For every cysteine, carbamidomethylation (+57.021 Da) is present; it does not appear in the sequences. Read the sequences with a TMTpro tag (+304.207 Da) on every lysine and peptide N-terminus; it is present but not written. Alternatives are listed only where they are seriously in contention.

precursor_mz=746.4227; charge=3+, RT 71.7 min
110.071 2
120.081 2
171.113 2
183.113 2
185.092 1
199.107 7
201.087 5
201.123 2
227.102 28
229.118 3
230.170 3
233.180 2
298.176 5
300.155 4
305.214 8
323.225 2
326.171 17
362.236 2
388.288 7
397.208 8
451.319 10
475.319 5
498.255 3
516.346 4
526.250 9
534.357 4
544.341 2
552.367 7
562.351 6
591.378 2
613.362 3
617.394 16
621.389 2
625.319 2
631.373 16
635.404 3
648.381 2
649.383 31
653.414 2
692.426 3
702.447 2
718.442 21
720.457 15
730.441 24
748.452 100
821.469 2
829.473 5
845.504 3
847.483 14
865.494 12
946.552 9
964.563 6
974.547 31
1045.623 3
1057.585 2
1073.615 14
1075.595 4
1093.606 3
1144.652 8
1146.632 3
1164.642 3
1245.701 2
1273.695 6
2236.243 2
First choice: GLSSVPEVAEVET(-18.01)TTK
Conf.: 0.60
Could also be: GLSSVPEVAEVETT(-18.01)TK (prob. 0.15); GLSSVPEVAEVE(-18.01)TTTK (prob. 0.10); GLSSVPEVAEVETTT(-18.01)K (prob. 0.05)
The peaks do not settle the modification site.
From protein: Microtubule-associated protein 2 (Map2, P15146)
Organism: Rattus norvegicus
Measured neutral mass: 2236.246 Da
Assigned peaks (best match): internal VA = 171.113; internal LS-H2O = 183.113; internal T(-18.01)T = 185.092; internal PE-CO = 199.107; internal AE = 201.087; internal LS = 201.123; internal PE = 227.102; internal EV = 229.118; internal EVA = 300.155; tag ion = 305.214; internal VPE = 326.171; b1+ = 362.236; internal PEVA = 397.208; y1+ = 451.319; b2+ = 475.319; internal PEVAE = 526.250; a3+ = 534.357; b3-H2O+ = 544.341; y2+ = 552.367; b3+ = 562.351; a4+ = 621.389; internal PEVAEV = 625.319; b4-H2O+ = 631.373; y3-H2O+ = 635.404; b4+ = 649.383; y3+ = 653.414; y4-H2O+ = 718.442; a5+ = 720.457; b5-H2O+ = 730.441; b5+ = 748.452; b6+ = 845.504; y5-H2O+ = 847.483; y5+ = 865.494; y6-H2O+ = 946.552; y6+ = 964.563; b7+ = 974.547; a8+ = 1045.623; b8+ = 1073.615; y7-H2O+ = 1075.595; y7+ = 1093.606; b9+ = 1144.652; y8-H2O+ = 1146.632; y8+ = 1164.642; y9-H2O+ = 1245.701; b10+ = 1273.695

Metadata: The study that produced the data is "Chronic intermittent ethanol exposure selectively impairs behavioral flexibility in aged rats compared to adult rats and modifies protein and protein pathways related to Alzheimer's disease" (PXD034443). The sample was obtained from Rattus norvegicus. The sample: material: hippocampus; time: aged (70 weeks old at start); tmt mix: ethanol gavage and water gavage rats; fraction: 20. Cleaved with trypsin. Spectra were acquired on Q Exactive HF.